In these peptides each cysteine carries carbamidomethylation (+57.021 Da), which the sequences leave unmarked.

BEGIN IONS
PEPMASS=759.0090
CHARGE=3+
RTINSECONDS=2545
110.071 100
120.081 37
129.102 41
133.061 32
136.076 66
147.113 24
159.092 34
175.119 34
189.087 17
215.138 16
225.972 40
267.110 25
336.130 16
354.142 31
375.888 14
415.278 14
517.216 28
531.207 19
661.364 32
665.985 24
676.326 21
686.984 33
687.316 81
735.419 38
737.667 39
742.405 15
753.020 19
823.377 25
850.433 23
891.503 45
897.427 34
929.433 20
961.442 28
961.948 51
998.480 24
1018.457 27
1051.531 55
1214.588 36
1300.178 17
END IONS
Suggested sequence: SEHEFM[Oxidation]FHYCGVYLNAVR
Conf.: 90%
Lower-ranked matches: none
Modifications: oxidation on M6
Formula: C102H143N27O29S2
Theoretical neutral mass: 2273.9986 Da
Share of listed intensity explained: 58%
Cleavages seen: 9 of 17
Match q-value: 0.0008
Precursor neutral mass: 2274.005 Da
Labelled peaks: 110.071 = immonium H, 136.076 = immonium Y, 1051.531 = y9+, 961.948 = y15++ M+1, 891.503 = y8+, 737.667 = prec-CH4SO+++, 735.419 = y6+, 120.081 = immonium F, 1214.588 = y10+, 175.119 = y1+, 686.984 = y16+++, 354.142 = b3+, 961.442 = y15++, 267.110 = int(EH), 823.377 = y13++, 676.326 = y11++, 929.433 = y15-CH4SO++, 531.207 = b8++, 189.087 = a2+, 336.130 = b3-H2O+

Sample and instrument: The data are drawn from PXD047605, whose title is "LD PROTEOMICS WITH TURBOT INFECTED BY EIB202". The sample material stems from Scophthalmus maximus. Enzyme: trypsin. Acquired on Q Exactive HF with HCD.